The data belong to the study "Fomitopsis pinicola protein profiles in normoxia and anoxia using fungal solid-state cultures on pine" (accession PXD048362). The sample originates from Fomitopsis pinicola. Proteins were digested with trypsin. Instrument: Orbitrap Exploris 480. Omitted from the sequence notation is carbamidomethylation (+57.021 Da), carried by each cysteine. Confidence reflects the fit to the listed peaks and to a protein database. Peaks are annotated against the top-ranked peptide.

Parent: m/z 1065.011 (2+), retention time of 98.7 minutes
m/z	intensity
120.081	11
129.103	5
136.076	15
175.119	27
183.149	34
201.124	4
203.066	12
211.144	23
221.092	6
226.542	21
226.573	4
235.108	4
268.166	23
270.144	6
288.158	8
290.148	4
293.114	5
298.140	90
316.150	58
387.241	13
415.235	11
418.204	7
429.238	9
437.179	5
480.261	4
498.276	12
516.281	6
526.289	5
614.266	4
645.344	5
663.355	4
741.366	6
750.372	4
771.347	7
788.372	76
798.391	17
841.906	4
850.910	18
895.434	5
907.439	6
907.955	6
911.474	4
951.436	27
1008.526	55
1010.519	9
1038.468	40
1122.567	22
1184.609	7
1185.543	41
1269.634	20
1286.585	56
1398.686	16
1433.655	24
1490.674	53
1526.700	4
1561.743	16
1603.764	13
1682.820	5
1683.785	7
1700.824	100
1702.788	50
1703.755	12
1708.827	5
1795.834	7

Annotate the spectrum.
- 175.119: y1+
- 480.261: y4+
- 741.366: y7+
- 798.391: y8+
- 911.474: y9+
- 1008.526: y10+
- 1122.567: y11+
- 1269.634: y12+
- 1398.686: y13+
- 1561.743: y14+
- 1708.827: y15+
- 1795.834: y16+
- 221.092: b2+
- 120.081: imm F
- 136.076: imm Y

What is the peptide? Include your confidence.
{"YGISFYEFNPLGGGFFTGR": 0.99}
Likely co-fragmented peptide: DSILPLGFTFSYPCLQDR, 2+, precursor 1065.02. Ions: b2+ 203.066, y2+ 290.148, b3+ 316.150, y3+ 418.204, b4+ 429.238, b5+ 526.289, y6+ 788.372, y7+ 951.436, y8+ 1038.468, y9+ 1185.543, y10+ 1286.585, y11+ 1433.655, y12+ 1490.674, y13+ 1603.764